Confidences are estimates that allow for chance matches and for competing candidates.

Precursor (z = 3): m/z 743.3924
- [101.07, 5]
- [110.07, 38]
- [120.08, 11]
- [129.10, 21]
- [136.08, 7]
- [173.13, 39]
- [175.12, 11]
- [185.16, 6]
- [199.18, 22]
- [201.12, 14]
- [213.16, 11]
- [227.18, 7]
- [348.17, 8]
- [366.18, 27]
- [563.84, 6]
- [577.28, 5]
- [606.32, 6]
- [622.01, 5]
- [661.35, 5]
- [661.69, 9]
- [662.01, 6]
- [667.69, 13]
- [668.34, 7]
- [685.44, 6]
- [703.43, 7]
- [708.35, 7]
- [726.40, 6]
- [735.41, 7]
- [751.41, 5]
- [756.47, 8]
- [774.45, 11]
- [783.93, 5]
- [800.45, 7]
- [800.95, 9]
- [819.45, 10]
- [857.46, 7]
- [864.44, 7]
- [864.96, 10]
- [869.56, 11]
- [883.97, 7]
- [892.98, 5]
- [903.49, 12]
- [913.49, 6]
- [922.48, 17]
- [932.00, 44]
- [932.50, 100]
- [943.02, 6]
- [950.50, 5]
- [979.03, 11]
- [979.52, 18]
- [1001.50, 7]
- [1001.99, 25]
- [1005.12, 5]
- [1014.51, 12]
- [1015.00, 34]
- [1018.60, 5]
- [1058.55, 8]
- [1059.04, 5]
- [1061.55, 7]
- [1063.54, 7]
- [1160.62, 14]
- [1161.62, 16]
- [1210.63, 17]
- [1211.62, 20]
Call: LLCDAFNLKPTNFKEFTAR (confidence 90%)
Modifications: none | Molecular formula: C102H158N26O28S | Mass error: +4.2 ppm | Bonds covered: 5 of 18 | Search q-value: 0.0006 | Observed mass: 2227.155 Da | Order not fixed by the main ion series: C3-N7, L8-K9, P10-F13, K14-A18
Identified fragments: 175.12 y1 | 751.41 y6 | 1210.63 y10 | 726.40 y12(2+) | 1001.50 y17(2+) | 227.18 b2 | 661.35 y11-NH3(2+) | 883.97 y15-NH3(2+) | 199.18 a2 | 120.08 Imm-F | 1211.62 y10 M+1

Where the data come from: The sample was sourced from Akkermansia muciniphila ATCC BAA-835. The sample: strain: MucT (ATCC BAA-835); material: cells; medium: basal medium; treatment: vehicle control; time: 12 h. For digestion, trypsin was used. The instrument was Orbitrap Exploris 480, and the fragmentation method was HCD.